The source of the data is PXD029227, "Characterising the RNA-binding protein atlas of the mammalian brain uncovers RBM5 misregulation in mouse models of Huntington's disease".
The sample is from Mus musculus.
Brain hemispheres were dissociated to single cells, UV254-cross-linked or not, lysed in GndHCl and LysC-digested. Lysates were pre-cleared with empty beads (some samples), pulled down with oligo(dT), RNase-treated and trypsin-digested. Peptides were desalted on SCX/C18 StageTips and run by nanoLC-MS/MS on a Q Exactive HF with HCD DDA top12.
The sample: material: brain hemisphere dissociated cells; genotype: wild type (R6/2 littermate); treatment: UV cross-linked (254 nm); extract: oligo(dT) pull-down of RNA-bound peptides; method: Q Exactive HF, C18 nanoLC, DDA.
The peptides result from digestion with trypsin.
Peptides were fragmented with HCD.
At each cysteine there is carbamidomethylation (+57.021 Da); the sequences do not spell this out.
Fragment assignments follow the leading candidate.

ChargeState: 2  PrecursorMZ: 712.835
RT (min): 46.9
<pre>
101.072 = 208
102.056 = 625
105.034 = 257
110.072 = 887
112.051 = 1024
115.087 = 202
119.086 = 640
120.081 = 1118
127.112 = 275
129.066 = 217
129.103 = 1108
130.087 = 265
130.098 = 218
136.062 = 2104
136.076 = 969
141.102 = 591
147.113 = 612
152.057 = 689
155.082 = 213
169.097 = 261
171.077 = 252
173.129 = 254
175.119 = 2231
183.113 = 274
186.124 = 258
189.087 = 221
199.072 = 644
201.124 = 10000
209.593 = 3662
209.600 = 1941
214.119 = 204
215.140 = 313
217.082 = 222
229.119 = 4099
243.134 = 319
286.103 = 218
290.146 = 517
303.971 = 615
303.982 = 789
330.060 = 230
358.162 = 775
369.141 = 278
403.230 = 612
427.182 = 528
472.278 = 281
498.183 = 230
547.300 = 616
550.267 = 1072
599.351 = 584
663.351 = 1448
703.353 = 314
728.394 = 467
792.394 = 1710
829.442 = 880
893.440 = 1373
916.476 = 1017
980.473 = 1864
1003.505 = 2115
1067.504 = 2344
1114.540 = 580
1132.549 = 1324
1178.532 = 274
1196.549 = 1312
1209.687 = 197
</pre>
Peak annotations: y1 = 175.119; y2 = 290.146; y3 = 403.230; y4 = 550.267; y5 = 663.351; y6 = 792.394; y7 = 893.440; y8 = 980.473; y9 = 1067.504; y10 = 1196.549; b2 = 229.119; b3 = 358.162; y5-CH4SO = 599.351; y6-CH4SO = 728.394; y7-CH4SO = 829.442; y8-CH4SO = 916.476; y9-CH4SO = 1003.505; y10-CH4SO = 1132.549; y10-H2O = 1178.532; b4-H2O = 427.182; a2 = 201.124; int(ST-H2O) = 171.077; int(ST) = 189.087; int(ES-H2O) = 199.072; int(IE-CO) = 215.140; int(ES) = 217.082; int(IE) = 243.134; immonium E = 102.056
Putative peptide: DIESSTEIM(ox)LDR
Reliability: very strong, 99%
PTMs: oxidation on M9
Elemental formula: C57H97N15O25S
Theoretical neutral mass: 1423.6501 Da
Backbone bonds with an ion: 10 of 11
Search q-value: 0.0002
Source protein: Diacylglycerol kinase beta (Dgkb, Q6NS52)
Location: 548-559
Taxon: Mus musculus
Precursor neutral mass: 1423.655 Da
Order taken from the database: D1-I2